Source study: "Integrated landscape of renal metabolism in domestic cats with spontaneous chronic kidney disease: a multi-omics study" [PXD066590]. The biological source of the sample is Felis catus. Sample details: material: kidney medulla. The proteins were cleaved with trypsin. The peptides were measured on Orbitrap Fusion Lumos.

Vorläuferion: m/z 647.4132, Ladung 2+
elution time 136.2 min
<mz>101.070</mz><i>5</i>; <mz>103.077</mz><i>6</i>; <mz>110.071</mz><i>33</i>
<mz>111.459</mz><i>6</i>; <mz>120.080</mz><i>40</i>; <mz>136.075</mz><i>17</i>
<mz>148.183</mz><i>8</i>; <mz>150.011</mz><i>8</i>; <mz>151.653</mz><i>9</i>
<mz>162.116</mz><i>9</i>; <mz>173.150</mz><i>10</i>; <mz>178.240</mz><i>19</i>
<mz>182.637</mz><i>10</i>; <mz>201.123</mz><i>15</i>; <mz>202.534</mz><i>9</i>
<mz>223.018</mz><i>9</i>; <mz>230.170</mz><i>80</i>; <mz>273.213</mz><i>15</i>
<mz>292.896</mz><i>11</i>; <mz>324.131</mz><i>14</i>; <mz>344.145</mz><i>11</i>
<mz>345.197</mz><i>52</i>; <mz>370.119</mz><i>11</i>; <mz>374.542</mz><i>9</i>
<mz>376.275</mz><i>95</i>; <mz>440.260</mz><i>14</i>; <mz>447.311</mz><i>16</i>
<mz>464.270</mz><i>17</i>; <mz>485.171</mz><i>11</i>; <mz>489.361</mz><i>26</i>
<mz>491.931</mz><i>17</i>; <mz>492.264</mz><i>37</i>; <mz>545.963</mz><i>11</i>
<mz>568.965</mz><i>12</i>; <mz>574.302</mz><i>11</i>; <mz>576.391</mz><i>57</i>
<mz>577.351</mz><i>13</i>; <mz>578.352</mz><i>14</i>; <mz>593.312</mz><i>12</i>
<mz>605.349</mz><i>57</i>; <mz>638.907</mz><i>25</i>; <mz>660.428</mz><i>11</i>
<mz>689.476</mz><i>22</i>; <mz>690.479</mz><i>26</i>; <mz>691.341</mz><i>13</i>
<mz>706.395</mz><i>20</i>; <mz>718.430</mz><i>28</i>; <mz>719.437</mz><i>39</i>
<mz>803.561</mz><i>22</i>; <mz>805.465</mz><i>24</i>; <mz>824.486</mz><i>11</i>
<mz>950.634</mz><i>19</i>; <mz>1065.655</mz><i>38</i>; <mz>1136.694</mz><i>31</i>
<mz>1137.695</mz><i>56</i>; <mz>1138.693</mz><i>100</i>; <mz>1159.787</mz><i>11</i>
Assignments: y1 = 376.275, y2 = 489.361, y3 = 576.391, y4 = 689.476, b1 = 345.197, b2 = 492.264, b3 = 605.349, b4 = 718.430, b5 = 805.465, a2 = 464.270, a3 = 577.351, F immonium = 120.080, intact tag = 230.170
What it could be:
1. (+229.16)-DFLLSLK(+229.16) | 99%
PTMs: a TMT 6/10/11-plex tag on the N-terminus and a TMT 6/10/11-plex tag on K7
Formula: C56[13C]8H106N10[15N]2O15
Theoretical neutral mass: 1292.8110 Da
Bonds covered: 6 of 6
Order taken from the database: none